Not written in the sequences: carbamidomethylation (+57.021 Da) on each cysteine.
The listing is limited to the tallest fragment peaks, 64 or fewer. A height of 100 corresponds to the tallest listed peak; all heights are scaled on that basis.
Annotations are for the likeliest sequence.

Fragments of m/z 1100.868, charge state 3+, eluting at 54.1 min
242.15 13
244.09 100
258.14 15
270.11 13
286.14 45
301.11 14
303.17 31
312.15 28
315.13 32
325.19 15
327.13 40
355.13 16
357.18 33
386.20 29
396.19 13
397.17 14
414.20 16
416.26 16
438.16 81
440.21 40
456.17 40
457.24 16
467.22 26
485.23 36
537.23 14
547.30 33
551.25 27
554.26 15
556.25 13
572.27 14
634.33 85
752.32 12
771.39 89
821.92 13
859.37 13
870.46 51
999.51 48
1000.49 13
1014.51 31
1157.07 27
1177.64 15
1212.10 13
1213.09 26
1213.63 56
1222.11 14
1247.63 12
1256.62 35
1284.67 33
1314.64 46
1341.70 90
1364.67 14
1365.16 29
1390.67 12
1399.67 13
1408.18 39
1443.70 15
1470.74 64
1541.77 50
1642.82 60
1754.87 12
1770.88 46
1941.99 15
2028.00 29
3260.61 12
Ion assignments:
* 244.09 = int. DQ
* 1341.70 = y12
* 771.39 = y6
* 634.33 = y5
* 1470.74 = y13
* 1642.82 = y15
* 1213.63 = y10
* 870.46 = y7
* 1541.77 = y14
* 999.51 = y8
* 1770.88 = y16
* 1314.64 = y25^2+
* 286.14 = b3
* 485.23 = b5
* 1284.67 = y11
* 357.18 = int. LDQ
* 547.30 = y4
* 315.13 = int. DQA
* 386.20 = y6^2+
* 1365.16 = y26^2+
* 467.22 = b5-H2O
* 1213.09 = y23-H2O^2+
* 416.26 = y3
* 457.24 = a5
* 414.20 = b4
* 554.26 = b6-H2O
* 258.14 = a3
* 301.11 = int. QDG
* 397.17 = b4-NH3
* 572.27 = b6
* 1222.11 = y23^2+
* 242.15 = int. LQ
* 396.19 = b4-H2O
* 1399.67 = y27-H2O^2+
* 821.92 = y15^2+
First choice: GLDQASTNAQDGVSSVQTAEGALTEVHSMLQR (confidence 99%)
Molecular formula: C134H222N42O53S
Calculated monoisotopic mass: 3299.5688 Da
Intensity explained: 66%
Cleavages seen: 19 of 31
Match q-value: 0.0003

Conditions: Enzyme: trypsin. The instrument was Q Exactive, and the fragmentation method was HCD.